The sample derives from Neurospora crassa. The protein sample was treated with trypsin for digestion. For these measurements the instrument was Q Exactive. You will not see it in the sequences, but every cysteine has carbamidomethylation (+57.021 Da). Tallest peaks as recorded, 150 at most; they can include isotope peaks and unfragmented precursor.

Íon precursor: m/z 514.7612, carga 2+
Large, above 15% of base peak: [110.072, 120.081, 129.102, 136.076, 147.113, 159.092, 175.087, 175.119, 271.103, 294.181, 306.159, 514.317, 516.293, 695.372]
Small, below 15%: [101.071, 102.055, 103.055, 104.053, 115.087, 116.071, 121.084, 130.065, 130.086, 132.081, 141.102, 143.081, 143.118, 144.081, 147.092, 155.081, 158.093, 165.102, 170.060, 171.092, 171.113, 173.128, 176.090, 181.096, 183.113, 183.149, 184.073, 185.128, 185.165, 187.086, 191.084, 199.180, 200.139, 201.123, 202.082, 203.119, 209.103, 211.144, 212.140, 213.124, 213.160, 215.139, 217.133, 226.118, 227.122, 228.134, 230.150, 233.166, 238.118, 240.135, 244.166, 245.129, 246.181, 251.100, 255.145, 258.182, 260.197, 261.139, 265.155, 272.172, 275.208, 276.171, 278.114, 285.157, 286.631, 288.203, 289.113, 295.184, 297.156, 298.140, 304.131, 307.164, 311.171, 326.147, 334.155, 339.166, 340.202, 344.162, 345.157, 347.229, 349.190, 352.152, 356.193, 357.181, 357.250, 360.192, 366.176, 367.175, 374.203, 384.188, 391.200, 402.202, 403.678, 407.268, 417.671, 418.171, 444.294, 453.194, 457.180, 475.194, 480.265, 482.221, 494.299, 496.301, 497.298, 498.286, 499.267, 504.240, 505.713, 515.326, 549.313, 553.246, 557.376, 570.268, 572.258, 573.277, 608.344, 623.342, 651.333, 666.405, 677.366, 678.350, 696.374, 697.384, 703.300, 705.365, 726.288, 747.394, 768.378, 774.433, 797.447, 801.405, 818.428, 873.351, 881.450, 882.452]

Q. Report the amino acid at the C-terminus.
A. Lysine, written K.

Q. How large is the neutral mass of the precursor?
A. Neutral mass = 2 × (m/z − 1.00728) = 1027.508 Da.

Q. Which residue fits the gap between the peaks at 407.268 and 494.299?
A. Spacing 87.031 -> serine (S), residue mass 87.032.

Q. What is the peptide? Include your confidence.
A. FWSNSIFK (confidence 99%)

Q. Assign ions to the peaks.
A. 120.081: F immonium | 129.102: y1-H2O | 695.372: y6 | 294.181: y2 | 159.092: W immonium | 306.159: a2 | 147.113: y1 | 271.103: int. SNS-H2O | 289.113: int. SNS | 130.086: y1-NH3 | 696.374: y6 M+1 | 121.084: F immonium M+1 | 881.450: y7 | 494.299: y4 | 295.184: y2 M+1 | 307.164: a2 M+1 | 402.202: int. SNSI | 334.155: b2 | 407.268: y3 | 276.171: y2-H2O | 882.452: y7 M+1 | 608.344: y5 | 678.350: y6-NH3 | 677.366: y6-H2O | 475.194: int. WSNS

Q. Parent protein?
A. Actin-related protein 3 (arp-3, P78712), residues 117 to 124.